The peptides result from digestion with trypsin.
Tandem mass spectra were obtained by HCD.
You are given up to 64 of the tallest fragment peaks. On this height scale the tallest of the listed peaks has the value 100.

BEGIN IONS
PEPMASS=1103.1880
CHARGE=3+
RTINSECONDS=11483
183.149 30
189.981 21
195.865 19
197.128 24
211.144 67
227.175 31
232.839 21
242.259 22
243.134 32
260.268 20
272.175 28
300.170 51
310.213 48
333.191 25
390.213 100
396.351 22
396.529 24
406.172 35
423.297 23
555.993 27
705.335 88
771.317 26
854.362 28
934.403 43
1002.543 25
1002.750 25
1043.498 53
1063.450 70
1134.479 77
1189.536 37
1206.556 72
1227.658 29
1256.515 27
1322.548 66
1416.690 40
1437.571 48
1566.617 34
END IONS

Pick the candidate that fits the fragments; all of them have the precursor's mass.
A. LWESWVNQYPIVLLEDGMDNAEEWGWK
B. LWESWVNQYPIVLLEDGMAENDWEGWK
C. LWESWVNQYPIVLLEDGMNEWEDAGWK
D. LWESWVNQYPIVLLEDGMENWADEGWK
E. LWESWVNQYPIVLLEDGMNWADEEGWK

B.

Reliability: near certain
Fragment ions: 183.149 [internal PI-CO]; 211.144 [internal PI]; 227.175 [internal LL]; 243.134 [internal LE]; 272.175 [a2]; 300.170 [b2]; 310.213 [internal PIV]; 333.191 [y2]; 390.213 [y3]; 406.172 [internal NQY]; 423.297 [internal PIVL]; 705.335 [y5]; 934.403 [y7]; 1043.498 [b8]; 1063.450 [y8]; 1134.479 [y9]; 1189.536 [b9-NH3]; 1206.556 [b9]; 1322.548 [y11]; 1416.690 [b11]; 1437.571 [y12]; 1566.617 [y13]